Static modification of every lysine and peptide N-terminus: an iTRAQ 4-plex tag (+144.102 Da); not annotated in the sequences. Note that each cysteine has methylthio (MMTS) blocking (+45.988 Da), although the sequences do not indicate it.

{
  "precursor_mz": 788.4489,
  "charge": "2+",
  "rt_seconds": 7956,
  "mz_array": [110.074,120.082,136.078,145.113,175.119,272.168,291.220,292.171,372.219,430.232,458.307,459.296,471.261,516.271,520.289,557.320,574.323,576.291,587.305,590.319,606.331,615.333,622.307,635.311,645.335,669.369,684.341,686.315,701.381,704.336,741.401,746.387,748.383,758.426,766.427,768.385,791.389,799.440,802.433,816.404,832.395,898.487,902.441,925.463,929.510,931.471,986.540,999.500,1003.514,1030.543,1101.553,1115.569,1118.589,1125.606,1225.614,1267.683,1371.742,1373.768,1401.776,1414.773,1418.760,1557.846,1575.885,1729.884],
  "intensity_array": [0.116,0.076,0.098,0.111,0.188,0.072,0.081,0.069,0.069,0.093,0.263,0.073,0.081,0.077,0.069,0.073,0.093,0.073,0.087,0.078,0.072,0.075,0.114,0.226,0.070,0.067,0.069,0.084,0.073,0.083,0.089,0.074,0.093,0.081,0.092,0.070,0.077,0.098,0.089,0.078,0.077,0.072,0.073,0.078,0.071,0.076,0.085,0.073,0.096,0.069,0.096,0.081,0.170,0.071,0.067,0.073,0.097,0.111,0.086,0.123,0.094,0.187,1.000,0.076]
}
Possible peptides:
* FVEDLVRDVALR (strong)
Modifications: only the fixed ones
Chemical formula: C68[13C]3H118N19[15N]O20
Calculated monoisotopic mass: 1574.8902 Da
Matched intensity: 34%
Cleavages seen: 4 of 11
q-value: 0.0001
Neutral mass: 1574.883 Da
Residues the ladder does not order: F1-E3, L5-D8, V9-L11
Ion assignments: y1+ = 175.119, y4+ = 458.307, b3+ = 520.289, b4+ = 635.311, b8+ = 1118.589, b11+ = 1401.776, y11-NH3+ = 1267.683, b7-NH3+ = 986.540, b8-NH3+ = 1101.553, parent+ = 1575.885, Imm-F = 120.082

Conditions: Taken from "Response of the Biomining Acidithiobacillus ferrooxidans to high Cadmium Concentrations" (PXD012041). Taxonomy: Acidithiobacillus ferrooxidans ATCC 53993. Proteins were digested with trypsin. The measurements were made on TripleTOF 5600.